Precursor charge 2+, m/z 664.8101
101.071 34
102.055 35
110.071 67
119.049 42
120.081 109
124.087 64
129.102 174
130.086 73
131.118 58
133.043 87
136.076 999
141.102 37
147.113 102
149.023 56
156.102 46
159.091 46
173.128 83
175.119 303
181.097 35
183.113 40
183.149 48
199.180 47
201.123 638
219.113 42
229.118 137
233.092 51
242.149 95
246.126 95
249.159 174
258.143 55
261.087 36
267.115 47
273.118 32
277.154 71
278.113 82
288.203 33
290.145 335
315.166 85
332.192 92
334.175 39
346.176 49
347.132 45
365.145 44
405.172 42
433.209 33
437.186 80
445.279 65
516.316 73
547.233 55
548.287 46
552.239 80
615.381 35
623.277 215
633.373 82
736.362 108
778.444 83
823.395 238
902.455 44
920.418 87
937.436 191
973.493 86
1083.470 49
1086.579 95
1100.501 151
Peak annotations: y1 +R at 175.119, y2 +D at 290.145, y3 +D at 405.172, y4 +F at 552.239, y5 +A at 623.277, y6 +L at 736.362, y7 +S at 823.395, y8 +N at 937.436, y9 +Y at 1100.501, b2 +DI at 229.118, y2-NH3 at 273.118, y9-NH3 at 1083.470, a2 at 201.123, internal AF at 219.113, internal IY-CO at 249.159, internal IY at 277.154, internal YN at 278.113, internal NSL at 315.166, internal YNS-H2O at 347.132, internal YNS at 365.145, Imm-F at 120.081, Imm-Y at 136.076
Rank 1: DIYNSLAFDDR (prob. 99%)
Modified residues: none
Calculated monoisotopic mass: 1327.6044 Da
Bond coverage: 9 of 10
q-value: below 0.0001
From protein: Alpha-1,4 glucan phosphorylase (A0A3Q0KNL7)
Measured neutral mass: 1327.606 Da

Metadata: The sample was taken from Schistosoma mansoni. Conditions of this sample: material: male posterior third (back end); time: adult, 45 days after mouse infection; sex: male. The sample was digested using trypsin.